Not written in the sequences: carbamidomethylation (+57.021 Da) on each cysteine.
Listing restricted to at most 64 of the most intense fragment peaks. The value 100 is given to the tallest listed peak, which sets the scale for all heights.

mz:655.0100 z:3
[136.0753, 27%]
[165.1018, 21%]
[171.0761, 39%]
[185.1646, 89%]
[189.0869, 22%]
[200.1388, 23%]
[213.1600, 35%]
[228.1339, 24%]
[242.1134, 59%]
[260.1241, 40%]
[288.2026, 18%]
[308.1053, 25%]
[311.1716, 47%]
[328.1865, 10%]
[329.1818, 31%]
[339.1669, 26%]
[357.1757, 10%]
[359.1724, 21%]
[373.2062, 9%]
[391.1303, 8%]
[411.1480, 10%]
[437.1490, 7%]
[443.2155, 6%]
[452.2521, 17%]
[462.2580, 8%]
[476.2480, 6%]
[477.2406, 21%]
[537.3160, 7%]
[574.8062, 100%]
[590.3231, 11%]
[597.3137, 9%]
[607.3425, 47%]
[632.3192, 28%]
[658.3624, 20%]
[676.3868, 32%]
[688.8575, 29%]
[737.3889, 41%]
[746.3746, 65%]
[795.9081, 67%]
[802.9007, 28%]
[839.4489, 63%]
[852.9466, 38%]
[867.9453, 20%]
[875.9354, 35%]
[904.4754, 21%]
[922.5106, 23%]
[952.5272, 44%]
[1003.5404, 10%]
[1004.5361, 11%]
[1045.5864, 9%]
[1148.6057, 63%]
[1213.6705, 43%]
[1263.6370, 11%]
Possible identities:
1) TSALVDLDPEGKFINSTR	0.99
Mods: none
Chemical formula: C85H139N23O30
Theoretical neutral mass: 1962.0058 Da
Precursor mass error: +1.2 ppm
Share of listed intensity explained: 53%
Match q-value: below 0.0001
From protein: Probable arginine kinase F46H5.3 (F46H5.3, Q10454)
Residues: 147-164
Neutral mass: 1962.008 Da
Assignments: {"y4": 477.2406, "y5": 590.3231, "y6": 737.3889, "y8": 922.5106, "y10": 1148.6057, "y10++": 574.8062, "y11": 1263.6370, "y11++": 632.3192, "y12++": 688.8575, "y13++": 746.3746, "y14++": 795.9081, "b2": 189.0869, "b3": 260.1241, "b4": 373.2062, "b2-H2O": 171.0761, "b3-H2O": 242.1134, "internal-LV-CO": 185.1646, "internal-IN-CO": 200.1388, "internal-LV": 213.1600, "internal-IN": 228.1339, "internal-LVD": 328.1865, "internal-VDLD": 443.2155}

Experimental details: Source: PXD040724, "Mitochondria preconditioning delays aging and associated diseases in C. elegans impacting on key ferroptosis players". The material is from Caenorhabditis elegans. Experimental condition: material: whole worms; extract: tryptic digest of worm lysate. The proteins underwent trypsin digestion. Acquisition instrument: Q Exactive.